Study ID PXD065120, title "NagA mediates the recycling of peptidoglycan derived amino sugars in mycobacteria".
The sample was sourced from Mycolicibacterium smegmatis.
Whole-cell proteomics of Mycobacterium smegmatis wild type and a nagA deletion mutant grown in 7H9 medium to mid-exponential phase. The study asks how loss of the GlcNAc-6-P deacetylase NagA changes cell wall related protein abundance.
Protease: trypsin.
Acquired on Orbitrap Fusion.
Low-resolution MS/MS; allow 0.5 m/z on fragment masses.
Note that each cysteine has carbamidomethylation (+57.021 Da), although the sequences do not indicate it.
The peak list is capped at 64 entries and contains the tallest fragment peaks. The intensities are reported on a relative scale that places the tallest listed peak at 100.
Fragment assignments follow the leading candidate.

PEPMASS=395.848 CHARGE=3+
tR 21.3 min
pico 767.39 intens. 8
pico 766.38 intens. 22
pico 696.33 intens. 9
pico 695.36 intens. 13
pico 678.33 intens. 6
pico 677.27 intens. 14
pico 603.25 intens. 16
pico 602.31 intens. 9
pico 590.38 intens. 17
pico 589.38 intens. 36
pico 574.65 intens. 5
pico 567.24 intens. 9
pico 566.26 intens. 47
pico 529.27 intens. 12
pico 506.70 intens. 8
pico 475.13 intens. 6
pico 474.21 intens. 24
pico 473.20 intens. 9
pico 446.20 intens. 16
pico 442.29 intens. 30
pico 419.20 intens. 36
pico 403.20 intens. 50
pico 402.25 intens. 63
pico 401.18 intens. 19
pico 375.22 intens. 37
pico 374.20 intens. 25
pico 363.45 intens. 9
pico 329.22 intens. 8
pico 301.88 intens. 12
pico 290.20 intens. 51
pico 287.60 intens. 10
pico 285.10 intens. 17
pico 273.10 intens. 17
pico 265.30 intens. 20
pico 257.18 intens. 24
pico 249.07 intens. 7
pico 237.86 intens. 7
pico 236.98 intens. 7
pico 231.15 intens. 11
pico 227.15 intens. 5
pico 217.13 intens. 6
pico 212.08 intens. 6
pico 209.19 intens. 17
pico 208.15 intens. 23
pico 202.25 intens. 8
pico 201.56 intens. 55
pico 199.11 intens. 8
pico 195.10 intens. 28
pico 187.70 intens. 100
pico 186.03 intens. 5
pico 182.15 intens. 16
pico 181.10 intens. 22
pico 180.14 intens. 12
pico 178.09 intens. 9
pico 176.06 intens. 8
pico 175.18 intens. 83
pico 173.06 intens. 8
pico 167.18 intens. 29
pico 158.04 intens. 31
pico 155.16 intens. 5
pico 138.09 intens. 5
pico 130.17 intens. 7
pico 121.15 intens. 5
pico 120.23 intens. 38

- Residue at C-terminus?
  Arginine, symbol R.

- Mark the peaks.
  y1 +R at 175.18, y2 +D at 290.20, y3 +E at 419.20, y4 +F at 566.26, y5 +E at 695.36, y6 +A at 766.38, y9(2+) +PGH at 529.27, b9(2+) at 506.70, y3-18 at 401.18, b2-18 at 208.15, b4-18 at 402.25, b6-18 at 602.31, b6-18(2+) or y7(3+) at 301.88, imm(F) at 120.23, y4 13C at 567.24

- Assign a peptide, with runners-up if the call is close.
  {"QPGHAEFEDR": "high"}

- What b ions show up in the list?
  b9.